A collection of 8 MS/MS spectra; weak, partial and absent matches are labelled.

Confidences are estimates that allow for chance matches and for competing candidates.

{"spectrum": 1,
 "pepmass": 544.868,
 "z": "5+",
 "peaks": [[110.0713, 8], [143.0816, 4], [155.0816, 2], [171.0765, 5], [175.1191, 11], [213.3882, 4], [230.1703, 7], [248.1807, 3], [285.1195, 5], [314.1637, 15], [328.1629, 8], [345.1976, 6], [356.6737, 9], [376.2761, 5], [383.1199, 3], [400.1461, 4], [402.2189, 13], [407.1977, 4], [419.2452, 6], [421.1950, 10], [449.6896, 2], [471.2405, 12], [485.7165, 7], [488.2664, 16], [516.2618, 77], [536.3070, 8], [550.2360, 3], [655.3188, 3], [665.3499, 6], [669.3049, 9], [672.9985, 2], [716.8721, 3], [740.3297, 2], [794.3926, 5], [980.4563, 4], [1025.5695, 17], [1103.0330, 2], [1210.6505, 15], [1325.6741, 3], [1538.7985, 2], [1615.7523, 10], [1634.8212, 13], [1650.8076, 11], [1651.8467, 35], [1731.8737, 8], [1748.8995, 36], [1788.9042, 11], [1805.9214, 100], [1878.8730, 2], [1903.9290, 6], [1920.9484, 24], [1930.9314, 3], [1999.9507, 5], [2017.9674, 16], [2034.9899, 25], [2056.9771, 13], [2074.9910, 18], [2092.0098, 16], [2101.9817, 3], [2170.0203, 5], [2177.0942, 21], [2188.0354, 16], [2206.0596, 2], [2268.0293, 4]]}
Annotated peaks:
175.1191,y1 +R
1025.5695,y7
1210.6505,y9 +GQ
1325.6741,y10 +D
1538.7985,y12 +GR
1651.8467,y13 +P[Oxidation]
1748.8995,y14 +P
1805.9214,y15 +G
1920.9484,y16 +D
2034.9899,y17 +N
2092.0098,y18 +G
1103.0330,y19++ +P[Oxidation]
345.1976,b1 +[TMT6plex]-D
402.2189,b2 +G
516.2618,b3 +N
419.2452,y5-H2O++
1634.8212,y13-NH3
1731.8737,y14-NH3
1788.9042,y15-NH3
1903.9290,y16-NH3
2017.9674,y17-NH3
2074.9910,y18-NH3
2188.0354,y19-NH3
669.3049,b5-NH3
488.2664,a3
143.0816,P[Oxidation]G-CO internal
155.0816,GP internal
171.0765,P[Oxidation]G internal
285.1195,GNP[Oxidation] internal
400.1461,P[Oxidation]GND internal
110.0713,H immonium
230.1703,tag ion
Leading candidate: [TMT6plex]-DGNP[Oxidation]GNDGPP[Oxidation]GRDGQP[Oxidation]GHK[TMT6plex]GER, 70%
Measured neutral mass: 2719.304 Da

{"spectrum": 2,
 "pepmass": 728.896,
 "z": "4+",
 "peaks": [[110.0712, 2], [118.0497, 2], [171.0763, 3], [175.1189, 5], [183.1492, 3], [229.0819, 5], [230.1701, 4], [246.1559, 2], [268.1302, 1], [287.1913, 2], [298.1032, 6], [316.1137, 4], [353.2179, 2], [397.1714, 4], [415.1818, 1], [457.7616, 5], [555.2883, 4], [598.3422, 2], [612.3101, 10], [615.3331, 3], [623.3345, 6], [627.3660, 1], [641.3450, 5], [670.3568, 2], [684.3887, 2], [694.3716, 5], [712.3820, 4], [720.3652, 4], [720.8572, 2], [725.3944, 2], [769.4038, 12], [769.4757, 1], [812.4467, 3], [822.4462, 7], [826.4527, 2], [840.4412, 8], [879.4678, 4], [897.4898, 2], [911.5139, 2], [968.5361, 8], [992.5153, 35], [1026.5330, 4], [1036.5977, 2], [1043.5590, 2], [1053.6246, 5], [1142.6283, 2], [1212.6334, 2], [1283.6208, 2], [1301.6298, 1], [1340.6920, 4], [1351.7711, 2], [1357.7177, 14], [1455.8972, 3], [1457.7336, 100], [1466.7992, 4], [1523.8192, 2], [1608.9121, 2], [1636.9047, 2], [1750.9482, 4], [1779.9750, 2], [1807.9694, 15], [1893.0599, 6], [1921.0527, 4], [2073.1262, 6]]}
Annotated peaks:
175.1189,y1 +R
555.2883,y5
612.3101,y6 +G
725.3944,y7 +I
822.4462,y8 +P
879.4678,y9 +G
992.5153,y10 +P[Oxidation]
2073.1262,y19
287.1913,b1 +[TMT6plex]-G
641.3450,b5
712.3820,b6 +A
769.4038,b7 +G
840.4412,b8 +A
1351.7711,b11 +PGK[TMT6plex]
1466.7992,b12 +D
1523.8192,b13 +G
1636.9047,b14 +L
1750.9482,b15 +N
1807.9694,b16 +G
1921.0527,b17 +L
623.3345,b5-H2O
694.3716,b6-H2O
1142.6283,b21-NH3++
684.3887,a6
812.4467,a8
1608.9121,a14
1779.9750,a16
1893.0599,a17
268.1302,PP[Oxidation]G internal
627.3660,PGK[TMT6plex]D internal
230.1701,tag ion
Leading candidate: [TMT6plex]-GPP[Oxidation]GSAGAPGK[TMT6plex]DGLNGLP[Oxidation]GPIGP[Oxidation]P[Oxidation]GPR, 35% or [TMT6plex]-GPP[Oxidation]GSAGAPGK[TMT6plex]DGLNGLP[Oxidation]GPIGPP[Oxidation]GP[Oxidation]R, 35%
The doubt is over which residue is modified.
Measured neutral mass: 2911.555 Da

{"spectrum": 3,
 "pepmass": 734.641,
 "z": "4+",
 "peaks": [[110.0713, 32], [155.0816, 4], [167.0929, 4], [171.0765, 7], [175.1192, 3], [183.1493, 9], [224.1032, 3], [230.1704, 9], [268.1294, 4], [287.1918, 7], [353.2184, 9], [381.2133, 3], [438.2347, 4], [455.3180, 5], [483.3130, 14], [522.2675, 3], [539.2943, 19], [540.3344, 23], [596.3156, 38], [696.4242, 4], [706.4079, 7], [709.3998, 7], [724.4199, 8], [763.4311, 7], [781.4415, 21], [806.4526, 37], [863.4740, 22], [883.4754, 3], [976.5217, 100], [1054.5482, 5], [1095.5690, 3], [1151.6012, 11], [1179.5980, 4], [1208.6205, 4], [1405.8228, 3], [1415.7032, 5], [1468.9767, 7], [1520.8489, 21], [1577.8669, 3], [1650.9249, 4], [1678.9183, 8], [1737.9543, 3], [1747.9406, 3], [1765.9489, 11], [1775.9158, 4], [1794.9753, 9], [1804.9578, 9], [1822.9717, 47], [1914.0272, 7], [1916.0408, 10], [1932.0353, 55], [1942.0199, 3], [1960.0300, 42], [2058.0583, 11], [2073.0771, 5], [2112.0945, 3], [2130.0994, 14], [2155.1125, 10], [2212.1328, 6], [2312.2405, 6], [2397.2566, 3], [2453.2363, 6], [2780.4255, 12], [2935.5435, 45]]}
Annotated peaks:
175.1192,y1 +R
539.2943,y5
596.3156,y6 +G
709.3998,y7 +I
806.4526,y8 +P
863.4740,y9 +G
976.5217,y10 +P[Oxidation]
1415.7032,y15
2058.0583,y19
2155.1125,y20 +P
2212.1328,y21 +G
2453.2363,y24 +GPS
287.1918,b1 +[TMT6plex]-G
483.3130,b3 +PV
540.3344,b4 +G
724.4199,b6 +PS
781.4415,b7 +G
1405.8228,b11
1520.8489,b12 +D
1577.8669,b13 +G
1678.9183,b14 +T
1765.9489,b15 +S
883.4754,b15++
1822.9717,b16 +G
1960.0300,b17 +H
2073.0771,b18 +P[Oxidation]
2130.0994,b19 +G
2397.2566,b22 +PIG
522.2675,y5-NH3
706.4079,b6-H2O
763.4311,b7-H2O
1747.9406,b15-H2O
1804.9578,b16-H2O
1942.0199,b17-H2O
2112.0945,b19-H2O
455.3180,a3
696.4242,a6
1650.9249,a14
1737.9543,a15
1794.9753,a16
1932.0353,a17
2935.5435,prec
155.0816,GP internal
171.0765,P[Oxidation]G internal
268.1294,GPP[Oxidation] internal
381.2133,P[Oxidation]GPI internal
438.2347,PVGPS internal
110.0713,H immonium
230.1704,tag ion
Leading candidate: [TMT6plex]-GPVGPSGPP[Oxidation]GK[TMT6plex]DGTSGHP[Oxidation]GPIGPP[Oxidation]GPR, 65%
Measured neutral mass: 2934.535 Da

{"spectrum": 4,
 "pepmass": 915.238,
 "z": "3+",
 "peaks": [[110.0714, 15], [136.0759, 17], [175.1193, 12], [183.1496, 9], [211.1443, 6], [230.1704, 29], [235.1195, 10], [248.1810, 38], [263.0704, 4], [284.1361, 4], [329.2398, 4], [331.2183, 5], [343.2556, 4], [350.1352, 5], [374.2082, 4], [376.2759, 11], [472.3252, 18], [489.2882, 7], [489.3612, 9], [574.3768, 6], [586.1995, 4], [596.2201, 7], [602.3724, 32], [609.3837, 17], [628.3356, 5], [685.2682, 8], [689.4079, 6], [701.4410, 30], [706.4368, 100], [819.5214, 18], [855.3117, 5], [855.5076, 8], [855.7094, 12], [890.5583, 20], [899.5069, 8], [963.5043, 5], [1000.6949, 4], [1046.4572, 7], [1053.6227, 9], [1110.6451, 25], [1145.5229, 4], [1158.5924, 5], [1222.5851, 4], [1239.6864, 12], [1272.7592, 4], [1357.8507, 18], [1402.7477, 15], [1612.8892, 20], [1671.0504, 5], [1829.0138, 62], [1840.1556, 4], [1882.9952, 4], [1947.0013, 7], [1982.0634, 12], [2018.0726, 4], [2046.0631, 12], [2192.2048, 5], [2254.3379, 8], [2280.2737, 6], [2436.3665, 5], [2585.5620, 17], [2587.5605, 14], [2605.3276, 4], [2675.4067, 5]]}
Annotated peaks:
376.2759,y1 +K[TMT6plex]
489.3612,y2 +L
1357.8507,y8
1671.0504,y11 +ISL
329.2398,b1 +[TMT6plex]-V
1272.7592,b8
1840.1556,b11 +LPK[TMT6plex]
2254.3379,b15
230.1704,tag ion
Leading candidate: [TMT6plex]-VK[TMT6plex]GDVDISLPK[TMT6plex]LEGDLK[TMT6plex] selected as M+1, 55%
Measured neutral mass: 2742.692 Da (M+1 peak)

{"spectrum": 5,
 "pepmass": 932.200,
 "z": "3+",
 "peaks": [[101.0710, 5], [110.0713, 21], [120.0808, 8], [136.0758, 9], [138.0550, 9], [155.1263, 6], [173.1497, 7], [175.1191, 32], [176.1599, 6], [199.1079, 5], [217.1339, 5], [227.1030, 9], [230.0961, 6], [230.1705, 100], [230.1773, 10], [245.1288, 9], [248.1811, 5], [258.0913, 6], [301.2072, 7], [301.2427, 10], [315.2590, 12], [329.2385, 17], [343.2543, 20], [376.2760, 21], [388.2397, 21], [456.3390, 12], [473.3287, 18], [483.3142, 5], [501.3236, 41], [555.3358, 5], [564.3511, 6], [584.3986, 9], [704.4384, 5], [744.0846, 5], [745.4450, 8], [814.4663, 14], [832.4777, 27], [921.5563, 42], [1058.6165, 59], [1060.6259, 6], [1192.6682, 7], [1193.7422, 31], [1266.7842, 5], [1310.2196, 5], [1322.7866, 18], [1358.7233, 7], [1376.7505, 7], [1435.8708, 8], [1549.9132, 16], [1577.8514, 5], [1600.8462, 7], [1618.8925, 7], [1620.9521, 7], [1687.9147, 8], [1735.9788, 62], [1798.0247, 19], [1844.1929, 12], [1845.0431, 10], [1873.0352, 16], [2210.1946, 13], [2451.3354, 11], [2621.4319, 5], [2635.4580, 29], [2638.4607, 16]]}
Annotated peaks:
175.1191,y1 +R
564.3511,y4 +YII
921.5563,y7 +PFI
1058.6165,y8 +H
1358.7233,y11 +NAD
1600.8462,y13 +EL
2210.1946,y16 +HK[TMT6plex]D
2451.3354,y18 +LQ
343.2543,b1 +[TMT6plex]-I
456.3390,b2 +L
584.3986,b3 +Q
1193.7422,b6 +HK[TMT6plex]D
1322.7866,b7 +E
1435.8708,b8 +L
1549.9132,b9 +N
1620.9521,b10 +A
1735.9788,b11 +D
1873.0352,b12 +H
315.2590,a1
1845.0431,a12
217.1339,PF-CO internal
245.1288,PF internal
101.0710,Q immonium
110.0713,H immonium
120.0808,F immonium
136.0758,Y immonium
230.1705,tag ion
Leading candidate: [TMT6plex]-ILQHK[TMT6plex]DELNADHPFIYIIR selected as M+1, 99%
Modified residues: a TMT 6/10/11-plex tag on the N-terminus and a TMT 6/10/11-plex tag on K5 | Elemental formula: C124[13C]8H207N31[15N]2O33 | Organism: Homo sapiens | Measured neutral mass: 2793.578 Da (M+1 peak)

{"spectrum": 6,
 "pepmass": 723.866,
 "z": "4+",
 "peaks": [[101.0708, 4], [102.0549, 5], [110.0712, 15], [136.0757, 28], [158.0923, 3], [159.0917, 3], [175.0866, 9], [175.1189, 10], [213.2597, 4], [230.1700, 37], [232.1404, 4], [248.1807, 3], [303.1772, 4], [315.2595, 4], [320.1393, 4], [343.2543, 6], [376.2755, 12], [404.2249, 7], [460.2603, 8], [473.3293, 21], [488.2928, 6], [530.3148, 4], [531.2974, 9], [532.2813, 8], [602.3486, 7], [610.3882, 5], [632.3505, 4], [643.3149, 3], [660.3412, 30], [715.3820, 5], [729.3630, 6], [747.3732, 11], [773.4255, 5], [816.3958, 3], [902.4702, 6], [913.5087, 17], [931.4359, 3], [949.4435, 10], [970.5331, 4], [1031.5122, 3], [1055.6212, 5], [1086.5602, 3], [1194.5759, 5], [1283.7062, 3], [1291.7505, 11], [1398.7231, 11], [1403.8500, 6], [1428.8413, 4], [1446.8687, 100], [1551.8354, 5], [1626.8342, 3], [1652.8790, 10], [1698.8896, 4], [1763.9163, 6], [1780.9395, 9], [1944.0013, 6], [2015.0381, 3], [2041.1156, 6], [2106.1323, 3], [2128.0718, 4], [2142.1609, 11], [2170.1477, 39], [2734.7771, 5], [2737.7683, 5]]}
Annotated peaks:
175.1189,y1 +R
232.1404,y2 +G
303.1772,y3 +A
404.2249,y4 +T
532.2813,y5 +Q
773.4255,y7 +LQ
902.4702,y8 +E
1031.5122,y9 +E
1194.5759,y10 +Y
1551.8354,y11 +K[TMT6plex]
1652.8790,y12 +T
1780.9395,y13 +Q
1944.0013,y14 +Y
460.2603,b2 +[TMT6plex]-TE
531.2974,b3 +A
660.3412,b4 +E
747.3732,b5 +S
949.4435,b6 +W[Oxidation]
158.0923,y1-NH3
643.3149,y6-NH3
1763.9163,y13-NH3
2128.0718,y15-H2O
729.3630,b5-H2O
931.4359,b6-H2O
101.0708,Q immonium
102.0549,E immonium
136.0757,Y immonium
159.0917,W immonium
230.1700,tag ion
Leading candidate: [TMT6plex]-TEAESW[Oxidation]YQTK[TMT6plex]YEELQQTAGR, 90%
Modified residues: a TMT 6/10/11-plex tag on the N-terminus, oxidation on W6 and a TMT 6/10/11-plex tag on K10 | Elemental formula: C121[13C]8H196N30[15N]2O43 | Organism: Homo sapiens | Measured neutral mass: 2891.435 Da

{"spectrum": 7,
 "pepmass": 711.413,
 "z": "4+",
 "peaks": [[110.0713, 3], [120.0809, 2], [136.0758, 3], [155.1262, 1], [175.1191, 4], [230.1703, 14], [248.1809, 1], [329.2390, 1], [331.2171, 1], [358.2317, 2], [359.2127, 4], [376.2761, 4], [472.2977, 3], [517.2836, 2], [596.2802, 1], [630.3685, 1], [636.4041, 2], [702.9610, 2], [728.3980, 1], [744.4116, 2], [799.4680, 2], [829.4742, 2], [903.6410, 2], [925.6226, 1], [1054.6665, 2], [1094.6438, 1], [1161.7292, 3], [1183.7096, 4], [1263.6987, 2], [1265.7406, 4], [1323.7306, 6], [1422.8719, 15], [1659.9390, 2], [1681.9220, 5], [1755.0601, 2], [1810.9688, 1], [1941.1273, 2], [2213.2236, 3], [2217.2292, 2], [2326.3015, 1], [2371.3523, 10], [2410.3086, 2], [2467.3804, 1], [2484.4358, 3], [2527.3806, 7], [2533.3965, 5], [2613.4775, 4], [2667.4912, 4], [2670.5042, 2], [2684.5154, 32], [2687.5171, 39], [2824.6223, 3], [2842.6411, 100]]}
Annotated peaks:
376.2761,y1 +K[TMT6plex]
903.6410,y4 +GLK[TMT6plex]
1161.7292,y6 +EE
1755.0601,y9 +K[TMT6plex]VD[Cation:Na]
1941.1273,y11 +GE
2371.3523,y15
2484.4358,y16 +L
359.2127,b1 +[TMT6plex]-E
472.2977,b2 +L
1681.9220,b11
1810.9688,b12 +E
2467.3804,b16
331.2171,a1
2842.6411,prec
120.0809,F immonium
230.1703,tag ion
Leading candidate: [TMT6plex]-ELPSFVGEK[TMT6plex]VDEEGLK[TMT6plex]K[TMT6plex] plus a sodium ion in place of a proton (+21.982 Da), site not determined, 40%
Measured neutral mass: 2841.623 Da

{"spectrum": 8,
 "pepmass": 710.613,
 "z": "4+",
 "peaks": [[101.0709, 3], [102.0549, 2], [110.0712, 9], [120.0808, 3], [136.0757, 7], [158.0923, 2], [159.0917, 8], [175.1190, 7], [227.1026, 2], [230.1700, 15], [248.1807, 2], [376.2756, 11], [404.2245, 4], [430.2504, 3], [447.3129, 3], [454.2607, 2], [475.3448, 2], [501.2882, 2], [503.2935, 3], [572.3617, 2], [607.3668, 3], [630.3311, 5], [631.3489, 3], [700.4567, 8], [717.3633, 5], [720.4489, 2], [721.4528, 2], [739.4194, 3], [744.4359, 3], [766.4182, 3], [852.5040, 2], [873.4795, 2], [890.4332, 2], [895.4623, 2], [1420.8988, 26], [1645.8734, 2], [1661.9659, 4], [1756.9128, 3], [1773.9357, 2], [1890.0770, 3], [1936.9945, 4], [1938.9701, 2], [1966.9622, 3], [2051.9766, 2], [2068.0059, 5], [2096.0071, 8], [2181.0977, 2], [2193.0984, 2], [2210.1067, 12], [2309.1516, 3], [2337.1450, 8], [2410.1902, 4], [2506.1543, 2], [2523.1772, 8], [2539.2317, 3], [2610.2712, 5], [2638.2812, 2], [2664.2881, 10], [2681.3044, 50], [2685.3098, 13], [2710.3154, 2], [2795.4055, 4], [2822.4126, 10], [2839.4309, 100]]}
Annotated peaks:
175.1190,y1 +R
404.2245,y4 +TAG
503.2935,y5 +V
631.3489,y6 +Q
744.4359,y7 +L
873.4795,y8 +E
1645.8734,y12
1773.9357,y13 +Q
1936.9945,y14 +Y
2210.1067,y16 +SW
2410.1902,y18 +AE
2539.2317,y19 +E
430.2504,b2 +[TMT6plex]-AE
501.2882,b3 +A
630.3311,b4 +E
717.3633,b5 +S
1966.9622,b12
2096.0071,b13 +E
2337.1450,b15 +LQ
158.0923,y1-NH3
1756.9128,y13-NH3
2193.0984,y16-NH3
1938.9701,a12
2068.0059,a13
2309.1516,a15
2839.4309,prec
101.0709,Q immonium
102.0549,E immonium
136.0757,Y immonium
159.0917,W immonium
230.1700,tag ion
Leading candidate: [TMT6plex]-AEAESWYQTK[TMT6plex]YEELQVTAGR and a sodium ion in place of a proton (+21.982 Da), position not fixed by the fragments, 90%
Measured neutral mass: 2838.423 Da

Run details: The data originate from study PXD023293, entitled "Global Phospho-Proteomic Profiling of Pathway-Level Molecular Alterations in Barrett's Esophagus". Biological source: Homo sapiens. The proteins underwent trypsin digestion. Tandem mass spectra were obtained on Q Exactive HF-X. Where isotope peaks gave a fragment's charge, it was converted to its singly charged m/z.